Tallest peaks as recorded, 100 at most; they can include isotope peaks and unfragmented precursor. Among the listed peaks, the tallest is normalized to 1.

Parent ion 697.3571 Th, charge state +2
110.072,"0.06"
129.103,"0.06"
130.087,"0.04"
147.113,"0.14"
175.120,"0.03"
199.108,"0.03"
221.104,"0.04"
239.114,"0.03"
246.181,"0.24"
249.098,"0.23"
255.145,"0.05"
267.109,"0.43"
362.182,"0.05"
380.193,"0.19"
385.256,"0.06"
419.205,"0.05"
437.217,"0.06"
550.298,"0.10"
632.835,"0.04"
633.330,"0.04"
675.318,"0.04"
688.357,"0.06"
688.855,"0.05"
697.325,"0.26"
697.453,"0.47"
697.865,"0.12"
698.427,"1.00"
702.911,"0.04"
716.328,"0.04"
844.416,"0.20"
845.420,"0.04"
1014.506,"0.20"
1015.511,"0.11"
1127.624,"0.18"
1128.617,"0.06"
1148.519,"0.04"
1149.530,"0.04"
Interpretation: EHLGLPDRDDVK
Reliability: 99%
Chemical formula: C59H96N18O21
Precursor mass error: -0.1 ppm
Source protein: Phosphomethylpyrimidine synthase (thiC, A1B684)
Stretches of unproven order: P6-D10
Ion assignments: [(147.113, "y1+"), (246.181, "y2+"), (844.416, "y7+"), (632.835, "y11++"), (267.109, "b2+"), (380.193, "b3+"), (437.217, "b4+"), (550.298, "b5+"), (129.103, "y1-H2O+"), (130.087, "y1-NH3+"), (249.098, "b2-H2O+"), (362.182, "b3-H2O+"), (419.205, "b4-H2O+"), (239.114, "a2+"), (688.357, "p-H2O++"), (110.072, "Imm-H"), (688.855, "p-H2O++ isotope"), (845.420, "y7+ isotope")]

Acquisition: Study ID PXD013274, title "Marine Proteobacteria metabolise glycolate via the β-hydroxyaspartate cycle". The sample material stems from Paracoccus denitrificans PD1222. Experimental condition: strain: PD1222; material: cells; time: mid-exponential phase; extract: SDS lysate, tryptic peptides (SP3). Proteolytic enzyme: trypsin. The data come from Q Exactive.